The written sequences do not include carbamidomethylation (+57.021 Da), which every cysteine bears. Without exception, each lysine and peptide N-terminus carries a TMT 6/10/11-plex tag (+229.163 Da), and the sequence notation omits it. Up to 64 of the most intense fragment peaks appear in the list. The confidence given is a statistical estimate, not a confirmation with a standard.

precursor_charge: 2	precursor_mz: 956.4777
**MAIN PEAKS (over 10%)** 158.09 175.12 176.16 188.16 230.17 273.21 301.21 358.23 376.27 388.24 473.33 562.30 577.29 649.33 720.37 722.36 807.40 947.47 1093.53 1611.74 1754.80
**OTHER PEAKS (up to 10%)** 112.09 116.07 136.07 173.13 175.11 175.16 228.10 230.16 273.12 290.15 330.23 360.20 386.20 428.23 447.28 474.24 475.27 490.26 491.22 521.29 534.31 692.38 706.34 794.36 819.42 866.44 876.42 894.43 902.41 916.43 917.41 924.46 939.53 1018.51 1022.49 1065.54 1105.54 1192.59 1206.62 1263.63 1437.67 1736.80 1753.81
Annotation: y1 +R = 175.12; y2 +D = 290.15; y4 +SL = 490.26; y5 +S = 577.29; y6 +E = 706.34; y7 +L = 819.42; y9 +GA = 947.47; y9^2 = 474.24; y10 +A = 1018.51; y11 +S = 1105.54; y12 +S = 1192.59; y13 +A = 1263.63; y15 +SS = 1437.67; y17 +SS = 1611.74; b1 +A = 301.21; b2 +S = 388.24; b3 +S = 475.27; b4 +S = 562.30; b5 +S = 649.33; b6 +A = 720.37; b7 +S = 807.40; b8 +S = 894.43; b10 +AG = 1022.49; b11 +A = 1093.53; b12 +L = 1206.62; y1-NH3 = 158.09; y2-NH3 = 273.12; y3-NH3 = 386.20; b8-H2O = 876.42; a1 = 273.21; a3 = 447.28; a4 = 534.31; a6 = 692.38; a8 = 866.44; a11 = 1065.54; imm(R-NH3) = 112.09; tag ion = 230.17
Candidate sequences:
#1 ASSSSASSAGALESSLDR (very high, 99%)
PTMs: only the fixed ones
Monoisotopic mass: 1910.9384 Da
Explained intensity: 65%
Cleavages seen: 16 of 17
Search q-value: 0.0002
Protein match: Regulation of nuclear pre-mRNA domain-containing protein 2 (RPRD2, Q5VT52)
Location: 12-29
Species: Homo sapiens
Neutral mass: 1910.941 Da
Order not shown by the fragments: S15-L16

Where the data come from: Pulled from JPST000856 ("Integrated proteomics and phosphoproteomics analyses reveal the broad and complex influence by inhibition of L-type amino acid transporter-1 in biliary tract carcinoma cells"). Species sampled: Homo sapiens. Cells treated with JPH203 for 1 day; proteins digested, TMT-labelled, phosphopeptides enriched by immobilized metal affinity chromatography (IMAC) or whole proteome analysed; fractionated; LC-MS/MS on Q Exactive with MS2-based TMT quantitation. Recorded for this sample: strain: KKU-213; material: biliary tract cancer cells; extract: whole proteome. enzyme=trypsin. The mass spectrometer was Q Exactive.